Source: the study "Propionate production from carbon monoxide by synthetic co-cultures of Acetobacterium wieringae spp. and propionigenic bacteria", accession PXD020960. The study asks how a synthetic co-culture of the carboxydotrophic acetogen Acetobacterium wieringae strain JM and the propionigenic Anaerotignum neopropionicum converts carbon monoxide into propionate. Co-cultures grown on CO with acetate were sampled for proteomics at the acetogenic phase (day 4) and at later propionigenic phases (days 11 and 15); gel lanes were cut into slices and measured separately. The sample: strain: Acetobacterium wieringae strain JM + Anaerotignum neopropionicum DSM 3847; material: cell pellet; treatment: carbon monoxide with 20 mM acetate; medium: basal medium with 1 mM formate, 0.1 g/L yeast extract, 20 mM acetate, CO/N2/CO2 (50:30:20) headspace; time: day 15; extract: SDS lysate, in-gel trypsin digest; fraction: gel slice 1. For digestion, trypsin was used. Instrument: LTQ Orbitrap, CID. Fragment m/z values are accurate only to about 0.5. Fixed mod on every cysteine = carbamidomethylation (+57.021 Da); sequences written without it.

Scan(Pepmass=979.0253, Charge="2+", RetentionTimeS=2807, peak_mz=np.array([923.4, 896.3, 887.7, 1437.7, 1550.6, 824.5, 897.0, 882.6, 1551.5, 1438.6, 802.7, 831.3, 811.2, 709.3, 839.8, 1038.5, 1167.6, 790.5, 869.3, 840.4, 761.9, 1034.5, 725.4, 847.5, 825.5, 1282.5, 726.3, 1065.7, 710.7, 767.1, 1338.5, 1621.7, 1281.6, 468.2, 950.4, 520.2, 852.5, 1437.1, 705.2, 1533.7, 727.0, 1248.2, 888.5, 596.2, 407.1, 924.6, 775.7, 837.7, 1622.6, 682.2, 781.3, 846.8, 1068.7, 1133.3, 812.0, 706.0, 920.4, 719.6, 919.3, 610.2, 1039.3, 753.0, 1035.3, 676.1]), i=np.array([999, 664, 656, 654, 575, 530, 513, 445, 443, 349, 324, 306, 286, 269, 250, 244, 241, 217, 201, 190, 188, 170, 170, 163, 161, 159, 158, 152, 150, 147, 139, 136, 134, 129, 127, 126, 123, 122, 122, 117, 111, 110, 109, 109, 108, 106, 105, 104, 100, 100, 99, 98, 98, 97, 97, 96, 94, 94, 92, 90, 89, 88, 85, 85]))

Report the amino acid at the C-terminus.
The residue is phenylalanine (F).

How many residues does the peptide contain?
It contains 19 residues.

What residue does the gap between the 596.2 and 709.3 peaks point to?
For a gap of 113.1, the match is leucine or isoleucine (L/I), with residue mass 113.1.

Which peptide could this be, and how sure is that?
VPAAEKIDVDENGVIAGLF, probability 0.90

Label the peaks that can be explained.
407.1 y4+
468.2 b5+
520.2 y5+
596.2 b6+
709.3 b7+
719.6 b14++
790.5 y8+
824.5 b8+
825.5 b8+ isotope
923.4 b9+
924.6 b9+ isotope
1034.5 y10+
1035.3 y10+ isotope
1038.5 b10+
1039.3 b10+ isotope
1167.6 b11+
1281.6 b12+
1338.5 b13+
1437.7 b14+
1438.6 b14+ isotope
1533.7 b15-NH3+
1621.7 b16+
1622.6 b16+ isotope

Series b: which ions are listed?
b5, b6, b7, b8, b9, b10, b11, b12, b13, b14 and b16.